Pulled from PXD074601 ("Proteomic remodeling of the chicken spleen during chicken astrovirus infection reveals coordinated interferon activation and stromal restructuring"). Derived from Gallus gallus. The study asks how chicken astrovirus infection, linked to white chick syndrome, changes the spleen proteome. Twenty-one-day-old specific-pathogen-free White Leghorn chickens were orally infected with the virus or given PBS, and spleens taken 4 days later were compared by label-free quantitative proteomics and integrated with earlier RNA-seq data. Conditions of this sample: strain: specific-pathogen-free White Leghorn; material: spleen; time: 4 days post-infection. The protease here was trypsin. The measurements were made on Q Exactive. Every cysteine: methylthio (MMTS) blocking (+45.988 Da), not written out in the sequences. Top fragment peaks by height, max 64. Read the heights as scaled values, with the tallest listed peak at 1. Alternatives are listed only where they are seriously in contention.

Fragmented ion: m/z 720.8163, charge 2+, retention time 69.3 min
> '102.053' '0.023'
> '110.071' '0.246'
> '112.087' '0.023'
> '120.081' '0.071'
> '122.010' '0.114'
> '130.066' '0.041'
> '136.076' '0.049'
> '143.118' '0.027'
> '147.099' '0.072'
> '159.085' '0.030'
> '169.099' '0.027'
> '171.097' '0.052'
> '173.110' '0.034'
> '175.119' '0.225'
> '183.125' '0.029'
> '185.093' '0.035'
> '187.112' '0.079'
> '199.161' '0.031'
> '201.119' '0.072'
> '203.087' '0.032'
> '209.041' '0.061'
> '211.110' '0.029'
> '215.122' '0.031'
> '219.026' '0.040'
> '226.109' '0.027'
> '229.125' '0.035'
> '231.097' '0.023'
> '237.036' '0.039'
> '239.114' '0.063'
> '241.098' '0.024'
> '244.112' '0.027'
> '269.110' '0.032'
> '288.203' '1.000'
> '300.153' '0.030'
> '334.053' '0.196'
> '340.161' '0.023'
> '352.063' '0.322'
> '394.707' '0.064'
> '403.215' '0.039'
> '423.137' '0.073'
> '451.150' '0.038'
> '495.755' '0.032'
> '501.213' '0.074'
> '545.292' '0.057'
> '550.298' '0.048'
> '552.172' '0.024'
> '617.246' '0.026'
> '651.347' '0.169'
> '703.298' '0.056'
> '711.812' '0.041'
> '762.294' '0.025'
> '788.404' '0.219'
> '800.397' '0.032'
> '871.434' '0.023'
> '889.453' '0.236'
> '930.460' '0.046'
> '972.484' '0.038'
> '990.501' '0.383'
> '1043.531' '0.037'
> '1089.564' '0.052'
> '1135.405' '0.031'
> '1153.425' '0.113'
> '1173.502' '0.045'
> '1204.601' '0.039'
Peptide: CSDVTTHTFDIR
Certainty: almost certain, 99%
Modifications: only the fixed ones
Elemental formula: C59H93N17O21S2
Theoretical neutral mass: 1439.6173 Da
Precursor mass error: +0.5 ppm
Explained intensity: 75%
Bonds covered: 9 of 11
From protein: Lymphocyte antigen 86 (LY86, Q90890)
Location: 53-64
Protein's organism: Gallus gallus
Measured neutral mass: 1439.618 Da
Residues whose order the peaks leave open: C1-S2, F9-D10
Explained peaks:
> '102.053' '0.023' <n/a>
> '110.071' '0.246' <imm(H)>
> '112.087' '0.023' <imm(R-17)>
> '120.081' '0.071' <imm(F)>
> '122.010' '0.114' <a1>
> '130.066' '0.041' <n/a>
> '136.076' '0.049' <n/a>
> '143.118' '0.027' <n/a>
> '147.099' '0.072' <n/a>
> '159.085' '0.030' <n/a>
> '169.099' '0.027' <n/a>
> '171.097' '0.052' <n/a>
> '173.110' '0.034' <n/a>
> '175.119' '0.225' <y1>
> '183.125' '0.029' <n/a>
> '185.093' '0.035' <n/a>
> '187.112' '0.079' <n/a>
> '199.161' '0.031' <n/a>
> '201.119' '0.072' <n/a>
> '203.087' '0.032' <n/a>
> '209.041' '0.061' <a2>
> '211.110' '0.029' <n/a>
> '215.122' '0.031' <n/a>
> '219.026' '0.040' <b2-18>
> '226.109' '0.027' <n/a>
> '229.125' '0.035' <n/a>
> '231.097' '0.023' <n/a>
> '237.036' '0.039' <b2>
> '239.114' '0.063' <TH internal>
> '241.098' '0.024' <n/a>
> '244.112' '0.027' <n/a>
> '269.110' '0.032' <n/a>
> '288.203' '1.000' <y2>
> '300.153' '0.030' <n/a>
> '334.053' '0.196' <b3-18>
> '340.161' '0.023' <TTH internal>
> '352.063' '0.322' <b3>
> '394.707' '0.064' <y6(2+)>
> '403.215' '0.039' <n/a>
> '423.137' '0.073' <n/a>
> '451.150' '0.038' <n/a>
> '495.755' '0.032' <y8(2+)>
> '501.213' '0.074' <HTFD internal>
> '545.292' '0.057' <y9(2+)>
> '550.298' '0.048' <y4>
> '552.172' '0.024' <n/a>
> '617.246' '0.026' <n/a>
> '651.347' '0.169' <y5>
> '703.298' '0.056' <n/a>
> '711.812' '0.041' <p-18(2+)>
> '762.294' '0.025' <n/a>
> '788.404' '0.219' <y6>
> '800.397' '0.032' <n/a>
> '871.434' '0.023' <y7-18>
> '889.453' '0.236' <y7>
> '930.460' '0.046' <n/a>
> '972.484' '0.038' <y8-18>
> '990.501' '0.383' <y8>
> '1043.531' '0.037' <n/a>
> '1089.564' '0.052' <y9>
> '1135.405' '0.031' <n/a>
> '1153.425' '0.113' <b10>
> '1173.502' '0.045' <n/a>
> '1204.601' '0.039' <y10>